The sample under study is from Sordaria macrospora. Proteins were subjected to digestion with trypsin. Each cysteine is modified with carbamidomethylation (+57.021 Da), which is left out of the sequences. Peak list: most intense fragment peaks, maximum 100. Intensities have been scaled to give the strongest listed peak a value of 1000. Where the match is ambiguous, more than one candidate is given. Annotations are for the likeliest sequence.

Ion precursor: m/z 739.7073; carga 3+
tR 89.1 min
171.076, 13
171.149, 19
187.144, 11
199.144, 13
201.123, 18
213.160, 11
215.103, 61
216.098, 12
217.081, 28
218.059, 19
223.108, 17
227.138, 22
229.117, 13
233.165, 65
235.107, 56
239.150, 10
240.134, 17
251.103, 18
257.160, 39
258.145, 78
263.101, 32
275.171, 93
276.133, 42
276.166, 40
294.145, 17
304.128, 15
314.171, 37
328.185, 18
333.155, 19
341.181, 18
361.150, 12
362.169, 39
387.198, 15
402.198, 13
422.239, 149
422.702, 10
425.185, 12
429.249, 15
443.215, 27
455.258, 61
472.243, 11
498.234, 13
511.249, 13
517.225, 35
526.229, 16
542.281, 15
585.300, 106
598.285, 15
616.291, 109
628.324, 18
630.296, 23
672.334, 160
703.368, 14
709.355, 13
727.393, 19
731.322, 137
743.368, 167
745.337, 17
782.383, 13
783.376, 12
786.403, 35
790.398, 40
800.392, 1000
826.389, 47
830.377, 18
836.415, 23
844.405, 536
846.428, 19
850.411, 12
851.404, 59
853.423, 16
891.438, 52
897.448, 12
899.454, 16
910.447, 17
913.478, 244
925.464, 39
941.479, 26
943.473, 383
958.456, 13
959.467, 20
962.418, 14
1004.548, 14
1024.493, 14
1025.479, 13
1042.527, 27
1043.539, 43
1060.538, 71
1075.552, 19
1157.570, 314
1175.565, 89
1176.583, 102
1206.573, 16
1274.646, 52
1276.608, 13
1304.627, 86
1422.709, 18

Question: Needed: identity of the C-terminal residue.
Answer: It is lysine (K).

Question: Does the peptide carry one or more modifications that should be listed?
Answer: Modifications to report: none.

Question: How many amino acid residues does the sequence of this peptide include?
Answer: Residue count: 20.

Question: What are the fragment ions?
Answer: 171.149 -> int VV-CO, 199.144 -> int VV, 201.123 -> int DL-CO, 213.160 -> int LV, 215.103 -> int DV, 216.098 -> int GAS, 217.081 -> b2, 223.108 -> int SY-CO, 229.117 -> int DL, 235.107 -> int DF-CO, 251.103 -> int SY, 257.160 -> y2-H2O, 258.145 -> y2-NH3, 263.101 -> int DF, 275.171 -> y2, 276.133 -> int FQ, 314.171 -> int VVD, 328.185 -> int VDL, 362.169 -> int VDF, 402.198 -> b4, 422.239 -> y3, 422.702 -> b8++, 443.215 -> int DVDL, 472.243 -> b9++, 517.225 -> b5, 526.229 -> int SYFQ, 585.300 -> y4, 598.285 -> b6-H2O, 616.291 -> b6, 672.334 -> y5, 709.355 -> b13++, 731.322 -> b7, 743.368 -> y6, 782.383 -> y7-H2O, 783.376 -> y7-NH3, 800.392 -> y7, 826.389 -> b8-H2O, 844.405 -> b8, 899.454 -> y16-H2O++, 913.478 -> y8, 925.464 -> b9-H2O, 943.473 -> b9, 1042.527 -> b10, 1060.538 -> y9, 1157.570 -> b11, 1175.565 -> y10, 1274.646 -> y11, 1304.627 -> b12

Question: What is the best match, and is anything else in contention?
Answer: TDGKDVDLVVDFIGASYFQK
Chance of being right: 0.99
Competing matches: none

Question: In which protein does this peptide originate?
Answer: Enoyl reductase (ER) domain-containing protein (SMACR_06578, A0A8S8ZW39), residues 241 to 260.